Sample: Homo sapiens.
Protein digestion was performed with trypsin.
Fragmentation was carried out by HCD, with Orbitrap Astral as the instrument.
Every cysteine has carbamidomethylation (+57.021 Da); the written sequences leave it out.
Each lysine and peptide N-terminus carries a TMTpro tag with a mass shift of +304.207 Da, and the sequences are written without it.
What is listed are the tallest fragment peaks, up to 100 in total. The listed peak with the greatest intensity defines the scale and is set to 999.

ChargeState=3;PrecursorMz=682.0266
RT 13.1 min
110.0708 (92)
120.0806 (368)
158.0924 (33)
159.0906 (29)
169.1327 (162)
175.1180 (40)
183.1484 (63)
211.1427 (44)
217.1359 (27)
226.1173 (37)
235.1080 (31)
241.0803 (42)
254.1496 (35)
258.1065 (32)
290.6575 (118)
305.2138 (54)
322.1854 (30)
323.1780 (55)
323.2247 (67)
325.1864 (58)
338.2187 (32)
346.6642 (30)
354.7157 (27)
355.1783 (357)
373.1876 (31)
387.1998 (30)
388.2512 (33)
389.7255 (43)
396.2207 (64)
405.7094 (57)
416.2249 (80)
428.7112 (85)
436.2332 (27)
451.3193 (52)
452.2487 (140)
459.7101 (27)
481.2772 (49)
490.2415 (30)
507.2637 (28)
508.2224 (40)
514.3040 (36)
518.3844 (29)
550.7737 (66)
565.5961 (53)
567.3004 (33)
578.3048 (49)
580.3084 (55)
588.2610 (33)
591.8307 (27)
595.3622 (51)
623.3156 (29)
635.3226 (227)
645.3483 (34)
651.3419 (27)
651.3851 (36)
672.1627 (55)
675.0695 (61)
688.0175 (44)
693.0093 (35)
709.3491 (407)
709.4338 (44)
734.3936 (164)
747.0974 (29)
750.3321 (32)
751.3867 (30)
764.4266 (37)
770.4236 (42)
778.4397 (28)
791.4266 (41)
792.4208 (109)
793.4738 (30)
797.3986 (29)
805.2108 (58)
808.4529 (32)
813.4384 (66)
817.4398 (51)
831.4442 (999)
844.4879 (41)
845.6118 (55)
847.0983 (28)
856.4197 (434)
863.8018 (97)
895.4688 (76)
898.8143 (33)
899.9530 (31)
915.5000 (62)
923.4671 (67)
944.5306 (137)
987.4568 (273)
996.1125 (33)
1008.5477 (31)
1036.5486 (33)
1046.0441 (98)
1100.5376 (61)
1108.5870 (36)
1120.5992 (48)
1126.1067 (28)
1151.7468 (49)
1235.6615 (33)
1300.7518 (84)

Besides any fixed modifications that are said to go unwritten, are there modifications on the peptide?
Yes. To report: oxidation on M1.

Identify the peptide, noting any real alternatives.
M(+15.99)QEFMILPVGAANFR (almost certain, 99%)

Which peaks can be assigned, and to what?
831.4442 is y8, 856.4197 is b4, 709.3491 is b3, 120.0806 is immonium F, 987.4568 is b5, 635.3226 is y6, 734.3936 is y7, 452.2487 is b1, 944.5306 is y9, 792.4208 is b4-CH4SO, 416.2249 is y8^2+, 396.2207 is internal-PVGAA, 183.1484 is internal-LP-CO, 1100.5376 is b6, 325.1864 is internal-PVGA, 580.3084 is b2, 305.2138 is cleaved tag, 578.3048 is y5, 211.1427 is internal-LP, 175.1180 is y1, 254.1496 is internal-PVG, 645.3483 is b3-CH4SO, 1036.5486 is b6-CH4SO, 158.0924 is y1-NH3, 258.1065 is internal-QE, 322.1854 is y2, 490.2415 is y4-NH3, 507.2637 is y4, 436.2332 is y3

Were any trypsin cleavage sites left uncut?
Missed sites: 0.

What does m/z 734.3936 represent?
The m/z 734.3936 peak is y7, meaning the last 7 residues (VGAANFR), charge 1+.

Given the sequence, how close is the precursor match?
Since the calculated m/z is 682.0275, the error works out to -1.3 ppm.